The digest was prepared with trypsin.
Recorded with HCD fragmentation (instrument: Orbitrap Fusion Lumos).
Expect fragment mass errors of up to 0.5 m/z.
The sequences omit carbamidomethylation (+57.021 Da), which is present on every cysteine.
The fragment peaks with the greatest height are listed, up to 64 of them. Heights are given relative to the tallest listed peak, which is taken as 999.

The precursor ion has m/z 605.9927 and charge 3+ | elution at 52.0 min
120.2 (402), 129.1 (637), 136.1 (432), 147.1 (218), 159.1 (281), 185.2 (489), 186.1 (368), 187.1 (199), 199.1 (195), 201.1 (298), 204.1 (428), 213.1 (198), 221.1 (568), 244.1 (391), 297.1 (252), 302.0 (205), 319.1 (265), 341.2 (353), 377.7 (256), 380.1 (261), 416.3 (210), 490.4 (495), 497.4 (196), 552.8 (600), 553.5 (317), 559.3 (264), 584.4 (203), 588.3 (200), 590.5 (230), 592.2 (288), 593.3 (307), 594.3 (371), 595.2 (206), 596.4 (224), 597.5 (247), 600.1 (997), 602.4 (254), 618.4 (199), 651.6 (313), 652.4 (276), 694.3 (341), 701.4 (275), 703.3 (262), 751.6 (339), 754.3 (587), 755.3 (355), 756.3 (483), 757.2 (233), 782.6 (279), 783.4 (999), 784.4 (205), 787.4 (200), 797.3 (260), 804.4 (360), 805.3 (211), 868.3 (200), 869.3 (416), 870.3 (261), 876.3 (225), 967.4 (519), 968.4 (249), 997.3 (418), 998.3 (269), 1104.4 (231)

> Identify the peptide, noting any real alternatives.
QGQTVVVHYTGTLIDGK
Confidence: secure

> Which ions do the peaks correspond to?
[(129.1, "y1-H2O+"), (136.1, "imm(Y)"), (147.1, "y1+"), (204.1, "y2+"), (297.1, "b3-NH3+"), (302.0, "y3-NH3+"), (319.1, "y3+"), (416.3, "b8-H2O++"), (552.8, "y10++"), (600.1, "parent-H2O+++"), (602.4, "y11++"), (651.6, "y12++"), (701.4, "y13++"), (703.3, "y7+"), (787.4, "y8-NH3+"), (804.4, "y8+"), (805.3, "y8+ isotope"), (967.4, "y9+"), (968.4, "y9+ isotope"), (1104.4, "y10+")]

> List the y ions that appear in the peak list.
y1, y2, y3, y7, y8, y9, y10, y11, y12 and y13.

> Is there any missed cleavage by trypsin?
Missed cleavages: none.

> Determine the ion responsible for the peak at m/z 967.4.
That peak, m/z 967.4, is y9+: the last 9 residues (YTGTLIDGK), charge 1+.

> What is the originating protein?
peptidylprolyl isomerase (A0A913WSW7), residues 18 to 34.